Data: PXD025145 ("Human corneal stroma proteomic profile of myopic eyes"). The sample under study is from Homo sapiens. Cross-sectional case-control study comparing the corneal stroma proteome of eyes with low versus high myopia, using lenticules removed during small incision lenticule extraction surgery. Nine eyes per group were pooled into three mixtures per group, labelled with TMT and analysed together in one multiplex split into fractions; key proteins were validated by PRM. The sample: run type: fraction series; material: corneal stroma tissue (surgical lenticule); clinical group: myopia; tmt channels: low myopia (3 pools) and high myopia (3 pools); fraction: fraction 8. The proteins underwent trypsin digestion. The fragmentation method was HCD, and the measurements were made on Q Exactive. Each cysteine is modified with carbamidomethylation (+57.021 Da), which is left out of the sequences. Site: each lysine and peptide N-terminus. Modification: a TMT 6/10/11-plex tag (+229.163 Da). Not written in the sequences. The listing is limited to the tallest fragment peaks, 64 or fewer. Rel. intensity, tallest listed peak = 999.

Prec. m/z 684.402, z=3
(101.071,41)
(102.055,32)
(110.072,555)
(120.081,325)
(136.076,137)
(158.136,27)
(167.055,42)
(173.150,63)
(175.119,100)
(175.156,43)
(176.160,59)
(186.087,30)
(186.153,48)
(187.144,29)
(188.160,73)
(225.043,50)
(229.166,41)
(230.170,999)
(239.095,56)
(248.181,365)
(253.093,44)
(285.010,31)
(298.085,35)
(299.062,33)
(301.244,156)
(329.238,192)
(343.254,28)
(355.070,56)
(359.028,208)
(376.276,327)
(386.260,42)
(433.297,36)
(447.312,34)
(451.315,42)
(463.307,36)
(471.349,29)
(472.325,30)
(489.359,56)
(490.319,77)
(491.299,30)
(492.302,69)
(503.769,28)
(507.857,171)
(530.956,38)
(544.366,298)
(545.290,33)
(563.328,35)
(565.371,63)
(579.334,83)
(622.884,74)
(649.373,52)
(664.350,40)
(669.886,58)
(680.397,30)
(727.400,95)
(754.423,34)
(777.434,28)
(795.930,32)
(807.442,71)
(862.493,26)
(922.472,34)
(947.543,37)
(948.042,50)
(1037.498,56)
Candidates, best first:
* VYSLN(deam)DDLKPAK | 99%
Formula: C85[13C]12H158N17[15N]3O27; Calculated monoisotopic mass: 2050.1919 Da; Explained intensity: 47%; Backbone bonds with an ion: 11 of 11; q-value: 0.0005; Protein's organism: Homo sapiens; Measured neutral mass: 2050.184 Da; Order taken from the database: none
Annotated peaks:
imm(Y): 136.076
cleaved tag: 230.170
a1+: 301.244
b1+: 329.238
y1+: 376.276
y2+: 447.312
y4++: 451.315
b2+: 492.302
y5++: 507.857
y3+: 544.366
y6++: 565.371
b3+: 579.334
y7++: 622.884
y8++: 680.397
b9++: 754.423
b5+: 807.442
b6+: 922.472
b7+: 1037.498